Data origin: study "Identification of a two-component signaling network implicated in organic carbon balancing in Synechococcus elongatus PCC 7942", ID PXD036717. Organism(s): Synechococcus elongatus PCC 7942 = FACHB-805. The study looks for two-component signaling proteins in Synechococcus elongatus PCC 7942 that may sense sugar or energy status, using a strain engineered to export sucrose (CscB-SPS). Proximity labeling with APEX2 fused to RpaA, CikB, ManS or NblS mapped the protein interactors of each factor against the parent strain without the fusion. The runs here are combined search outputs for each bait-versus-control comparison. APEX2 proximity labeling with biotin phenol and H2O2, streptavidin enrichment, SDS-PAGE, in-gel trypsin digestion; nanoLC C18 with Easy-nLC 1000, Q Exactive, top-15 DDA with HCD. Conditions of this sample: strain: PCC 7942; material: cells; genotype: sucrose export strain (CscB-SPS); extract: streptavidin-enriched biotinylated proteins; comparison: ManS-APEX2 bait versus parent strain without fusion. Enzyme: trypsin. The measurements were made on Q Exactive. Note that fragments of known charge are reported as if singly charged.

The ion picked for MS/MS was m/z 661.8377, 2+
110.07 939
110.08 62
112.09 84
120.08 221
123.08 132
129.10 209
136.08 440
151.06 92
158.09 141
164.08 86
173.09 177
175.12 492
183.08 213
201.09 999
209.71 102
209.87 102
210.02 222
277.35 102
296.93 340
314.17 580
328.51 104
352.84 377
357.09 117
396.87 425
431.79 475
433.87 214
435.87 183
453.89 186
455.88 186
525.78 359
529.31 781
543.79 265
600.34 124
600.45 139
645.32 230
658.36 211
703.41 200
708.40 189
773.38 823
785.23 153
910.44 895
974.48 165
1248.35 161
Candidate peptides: {"EAIVHDEPGVTR": "high"}
PTMs: none
Chemical formula: C56H91N17O20
Share of listed intensity explained: 50%
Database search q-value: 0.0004
Neutral mass: 1321.661 Da
Assigned peaks: 175.12 -> y_1, 529.31 -> y_5, 658.36 -> y_6, 773.38 -> y_7, 910.44 -> y_8, 201.09 -> b_2, 314.17 -> b_3, 158.09 -> y_1-NH3, 183.08 -> b_2-H2O, 173.09 -> a_2, 110.07 -> imm. H, 112.09 -> imm. R-NH3